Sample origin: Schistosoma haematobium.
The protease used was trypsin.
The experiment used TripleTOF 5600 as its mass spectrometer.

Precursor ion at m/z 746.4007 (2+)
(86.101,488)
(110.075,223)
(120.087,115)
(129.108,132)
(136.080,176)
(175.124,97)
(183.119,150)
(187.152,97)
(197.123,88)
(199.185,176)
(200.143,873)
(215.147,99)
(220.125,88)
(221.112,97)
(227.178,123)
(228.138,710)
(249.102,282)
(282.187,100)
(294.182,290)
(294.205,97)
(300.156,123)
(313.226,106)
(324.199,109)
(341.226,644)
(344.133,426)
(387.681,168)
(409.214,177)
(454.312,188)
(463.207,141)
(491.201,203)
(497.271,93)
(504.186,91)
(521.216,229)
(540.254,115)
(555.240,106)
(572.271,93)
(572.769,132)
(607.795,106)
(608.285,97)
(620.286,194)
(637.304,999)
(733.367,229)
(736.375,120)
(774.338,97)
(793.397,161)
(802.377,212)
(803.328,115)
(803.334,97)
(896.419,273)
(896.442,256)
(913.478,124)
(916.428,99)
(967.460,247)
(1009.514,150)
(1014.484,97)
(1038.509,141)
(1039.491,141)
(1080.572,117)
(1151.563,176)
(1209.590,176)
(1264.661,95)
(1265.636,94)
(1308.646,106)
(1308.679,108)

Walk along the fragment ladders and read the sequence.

A neutral mass of 1490.787 Da follows from the precursor at m/z 746.4007 with charge 2+.

From a start of water plus a proton (19.018), the y ions read from the C-terminal end:
y2 294.182: +275.164 = a gap that could be F + K
y3 409.214: +115.032 = D
y4 540.254: +131.040 = M
y5 637.304: +97.050 = P
y6 736.375: +99.071 = V
y7 793.397: +57.022 = G
y9 967.460: +174.063 = tentatively S + S
y10 1038.509: +71.049 = A
y12 1264.661: +226.152 = tentatively L/I + L/I
Between the last y ion and the whole peptide (MH+): 227.13 = a gap that could be A + R, or L/I + N, or Q + V

b fragments, read from the N-terminus, starting with one proton (1.007):
b2 228.138: +227.131 = a gap that could be A + R, or L/I + N, or Q + V
b3 341.226: +113.088 = L/I
b4 454.312: +113.086 = L/I

That gives {227.131}LLA{174.063}GVPMD{275.164}; these steps do not settle the rest. Any L could be I.

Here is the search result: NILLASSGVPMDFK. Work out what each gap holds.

Gap 227.131 -> NI (227.127)
Gap 174.063 -> SS (174.064)
Gap 275.164 -> FK (275.163)
Total: 1490.780 Da calculated, 1490.787 Da from the precursor.

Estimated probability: 99%
Peak labels: 200.143 -> a2; 228.138 -> b2; 294.182 -> y2; 313.226 -> a3; 324.199 -> b3-NH3; 341.226 -> b3; 409.214 -> y3; 454.312 -> b4; 491.201 -> internal-PMDF; 540.254 -> y4; 620.286 -> y5-NH3; 637.304 -> y5; 736.375 -> y6; 793.397 -> y7; 967.460 -> y9; 1038.509 -> y10; 1151.563 -> y11; 1264.661 -> y12